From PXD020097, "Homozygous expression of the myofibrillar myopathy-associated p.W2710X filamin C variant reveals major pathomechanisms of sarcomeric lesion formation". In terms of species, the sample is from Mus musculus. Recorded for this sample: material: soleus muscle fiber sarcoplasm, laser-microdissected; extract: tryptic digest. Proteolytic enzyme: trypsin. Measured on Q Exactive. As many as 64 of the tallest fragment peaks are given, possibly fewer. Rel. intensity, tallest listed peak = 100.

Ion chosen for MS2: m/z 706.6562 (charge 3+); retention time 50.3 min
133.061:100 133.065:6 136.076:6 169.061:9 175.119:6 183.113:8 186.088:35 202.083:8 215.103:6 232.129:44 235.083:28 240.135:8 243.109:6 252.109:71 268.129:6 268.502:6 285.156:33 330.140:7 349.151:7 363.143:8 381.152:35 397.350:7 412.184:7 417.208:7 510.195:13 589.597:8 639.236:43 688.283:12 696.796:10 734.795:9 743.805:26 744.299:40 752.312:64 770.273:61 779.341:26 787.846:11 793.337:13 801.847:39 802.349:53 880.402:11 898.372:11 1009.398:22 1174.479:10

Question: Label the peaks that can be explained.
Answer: 133.061 (y1); 232.129 (y2); 417.208 (y4); 252.109 (b2); 381.152 (b3); 510.195 (b4); 639.236 (b5); 770.273 (b6); 898.372 (b7); 1174.479 (b9); 688.283 (b11^2+); 752.312 (b12^2+); 801.847 (b13^2+); 215.103 (y2-NH3); 235.083 (b2-NH3); 363.143 (b3-H2O); 1009.398 (b8-H2O); 743.805 (b12-NH3^2+); 793.337 (b13-NH3^2+); 186.088 (int(GQ)); 202.083 (int(SN)); 243.109 (int(NQ)); 285.156 (int(VGQ)); 330.140 (int(SNQ)); 349.151 (int(FSN)); 802.349 (b13^2+ 13C)

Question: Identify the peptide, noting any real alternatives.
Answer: NHEEEMKEFSNQVVGQVN (very strong)

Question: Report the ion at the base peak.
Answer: The ion at m/z 133.061 is y1, corresponding to the last residue (N), charge 1+.

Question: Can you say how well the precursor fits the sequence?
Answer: Referenced to the computed m/z of 706.6567, the error is -0.8 ppm.